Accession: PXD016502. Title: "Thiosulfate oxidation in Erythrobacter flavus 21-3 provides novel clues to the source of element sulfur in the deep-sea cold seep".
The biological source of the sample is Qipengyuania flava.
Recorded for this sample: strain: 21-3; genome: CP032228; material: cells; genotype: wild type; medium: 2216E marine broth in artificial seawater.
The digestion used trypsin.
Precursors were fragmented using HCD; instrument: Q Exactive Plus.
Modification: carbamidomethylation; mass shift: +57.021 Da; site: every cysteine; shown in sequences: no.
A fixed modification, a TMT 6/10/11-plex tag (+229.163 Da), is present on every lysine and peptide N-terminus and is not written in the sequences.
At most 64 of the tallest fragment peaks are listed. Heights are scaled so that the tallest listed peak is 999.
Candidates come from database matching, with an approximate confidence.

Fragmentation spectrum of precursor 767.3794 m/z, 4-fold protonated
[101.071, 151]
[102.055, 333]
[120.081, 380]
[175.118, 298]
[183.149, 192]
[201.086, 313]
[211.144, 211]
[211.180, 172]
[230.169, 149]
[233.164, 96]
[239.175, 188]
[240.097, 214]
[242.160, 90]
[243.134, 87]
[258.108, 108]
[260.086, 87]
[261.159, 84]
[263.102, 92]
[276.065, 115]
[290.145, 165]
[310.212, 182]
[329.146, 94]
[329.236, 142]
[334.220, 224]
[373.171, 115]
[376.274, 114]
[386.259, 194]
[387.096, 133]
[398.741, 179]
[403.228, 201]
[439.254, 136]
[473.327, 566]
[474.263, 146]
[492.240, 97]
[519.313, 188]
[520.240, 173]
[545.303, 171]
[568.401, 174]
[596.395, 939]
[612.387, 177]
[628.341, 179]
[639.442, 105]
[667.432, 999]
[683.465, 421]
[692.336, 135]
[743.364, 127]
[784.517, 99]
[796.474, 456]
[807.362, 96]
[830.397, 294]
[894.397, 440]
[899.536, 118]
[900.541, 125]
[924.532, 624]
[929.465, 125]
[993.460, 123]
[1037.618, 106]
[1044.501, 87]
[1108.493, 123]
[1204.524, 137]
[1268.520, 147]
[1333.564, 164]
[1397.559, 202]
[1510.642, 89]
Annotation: y1 +R (175.12), y2 +D (290.15), y3 +L (403.23), y4 +A (474.26), y5 +A (545.30), y6 +M[Oxidation] (692.34), y7 +D (807.36), y8 +S (894.40), y9 +V (993.46), y10 +D (1108.49), y11 +C (1268.52), y12 +E (1397.56), y13 +I (1510.64), b1 +V (329.24), b2 +G (386.26), b4 +PL (596.40), b5 +A (667.43), b6 +E (796.47), b7 +Q (924.53), b8 +L (1037.62), y6-CH4SO (628.34), y7-CH4SO (743.36), y8-CH4SO (830.40), y9-CH4SO (929.47), y11-CH4SO (1204.52), y12-CH4SO (1333.56), a4 (568.40), internal PL-CO (183.15), internal AE (201.09), internal PL (211.14), internal FL-CO (233.16), internal EQ-H2O (240.10), internal IE (243.13), internal EQ (258.11), internal GSD (260.09), internal FL (261.16), internal DF (263.10), internal CD (276.07), internal AEQ (329.15), internal LGSD (373.17), imm Q (101.07), imm E (102.06), imm F (120.08), tag ion (230.17)
Candidate peptides:
  VGPLAEQLGSDFLIECDVSDM[Oxidation]AALDR (confident, 99%)
Mods: oxidation on M21
Formula: C128[13C]4H213N32[15N]O46S2
Calculated monoisotopic mass: 3065.4888 Da
Intensity explained: 73%
From protein: Enoyl-[acyl-carrier-protein] reductase [NADH] (fabI1, A0A3T1CER1)
Location: 49-74
Organism: Qipengyuania flava
Measured neutral mass: 3065.488 Da